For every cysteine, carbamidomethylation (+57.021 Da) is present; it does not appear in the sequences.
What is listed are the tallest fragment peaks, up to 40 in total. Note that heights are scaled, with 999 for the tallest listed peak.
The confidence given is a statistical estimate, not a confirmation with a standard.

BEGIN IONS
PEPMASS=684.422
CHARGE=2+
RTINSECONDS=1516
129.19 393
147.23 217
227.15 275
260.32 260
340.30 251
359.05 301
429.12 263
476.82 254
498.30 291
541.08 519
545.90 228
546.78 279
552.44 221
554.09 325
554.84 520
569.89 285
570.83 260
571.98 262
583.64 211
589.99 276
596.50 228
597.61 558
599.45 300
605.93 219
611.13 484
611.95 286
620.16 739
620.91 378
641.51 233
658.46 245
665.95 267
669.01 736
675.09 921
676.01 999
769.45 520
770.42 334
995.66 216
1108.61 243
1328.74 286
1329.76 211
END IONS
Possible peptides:
- IRNTGVKPEILK: 90%
Mods: none
Formula: C61H110N18O17
Monoisotopic mass: 1366.8296 Da
Share of listed intensity explained: 31%
Bond coverage: 5 of 11
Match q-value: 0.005
Residues whose order the peaks leave open: I1-V6, P8-E9
Interpreted peaks: 129.19 y1-H2O | 147.23 y1 | 260.32 y2 | 498.30 b9++ | 554.84 b10++ | 599.45 y5 | 641.51 b6 | 675.09 p-H2O++ | 769.45 b7 | 770.42 b7 iso1 | 995.66 b9 | 1108.61 b10

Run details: Sample from Arabidopsis thaliana. Conditions of this sample: treatment: mock; material: seedlings; time: 2 h treatment; extract: anti-GFP immunoprecipitate, MAKR5 gel band 60-100 kDa. The proteins were cleaved with trypsin. The mass spectrometer was Orbitrap Fusion. Low-resolution MS/MS; allow 0.5 m/z on fragment masses.